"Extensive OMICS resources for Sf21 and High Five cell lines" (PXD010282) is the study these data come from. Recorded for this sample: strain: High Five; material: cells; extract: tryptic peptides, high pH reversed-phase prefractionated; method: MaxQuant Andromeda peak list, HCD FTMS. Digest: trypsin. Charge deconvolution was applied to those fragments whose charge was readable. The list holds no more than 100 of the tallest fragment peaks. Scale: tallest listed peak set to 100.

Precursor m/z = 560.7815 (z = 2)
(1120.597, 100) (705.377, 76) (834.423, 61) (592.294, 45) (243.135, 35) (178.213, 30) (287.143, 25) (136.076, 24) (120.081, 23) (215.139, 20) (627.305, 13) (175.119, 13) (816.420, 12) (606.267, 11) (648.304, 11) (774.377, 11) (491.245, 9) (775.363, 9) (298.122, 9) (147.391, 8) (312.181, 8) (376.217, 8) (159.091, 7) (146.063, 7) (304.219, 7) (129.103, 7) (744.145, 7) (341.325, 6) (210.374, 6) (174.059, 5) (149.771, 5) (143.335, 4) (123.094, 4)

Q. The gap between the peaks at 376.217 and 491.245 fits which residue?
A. The separation is 115.028, consistent with aspartate (D) at residue mass 115.027.

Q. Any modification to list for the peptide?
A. Yes, this peptide has acetylation on the N-terminus.

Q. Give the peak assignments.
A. 129.103 [y1-H2O], 146.063 [a1], 174.059 [b1], 287.143 [b2], 376.217 [y3], 491.245 [y4], 592.294 [y5], 705.377 [y6], 816.420 [y7-H2O], 834.423 [y7]

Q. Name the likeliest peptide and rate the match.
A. (ac)-MIEITDTQK
Conf.: 99%